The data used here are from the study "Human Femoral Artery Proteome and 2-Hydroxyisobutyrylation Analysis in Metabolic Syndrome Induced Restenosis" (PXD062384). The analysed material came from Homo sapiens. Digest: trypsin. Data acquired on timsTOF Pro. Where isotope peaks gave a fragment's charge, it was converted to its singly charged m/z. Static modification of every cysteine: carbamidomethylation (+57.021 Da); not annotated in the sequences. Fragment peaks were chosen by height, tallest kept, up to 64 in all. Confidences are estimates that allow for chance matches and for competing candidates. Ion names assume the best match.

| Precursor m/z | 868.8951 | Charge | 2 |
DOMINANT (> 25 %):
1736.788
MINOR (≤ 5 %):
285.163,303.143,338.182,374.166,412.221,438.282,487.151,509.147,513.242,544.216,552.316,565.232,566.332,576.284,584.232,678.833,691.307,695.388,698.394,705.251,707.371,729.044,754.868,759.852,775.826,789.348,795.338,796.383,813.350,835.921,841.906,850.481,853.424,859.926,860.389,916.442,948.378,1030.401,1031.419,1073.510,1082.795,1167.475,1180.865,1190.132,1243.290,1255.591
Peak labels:
mz,ion
338.182,y2 +YR
1030.401,y8
1167.475,y9 +H
584.232,y9 2+
691.307,y11 2+ +TL
707.371,b6
552.316,b5-H2O
860.389,precursor-NH3 2+
1736.788,precursor
Top hit: IQNTLHCCGVTDYR
Est. probability: 0.90
Next best: none
Mods: only the fixed ones | Formula: C71H113N23O24S2 | Bonds covered: 4 of 13 | From protein: Tetraspanin-6 (TSPAN6, O43657) | Protein positions: 147-160 | Observed mass: 1735.776 Da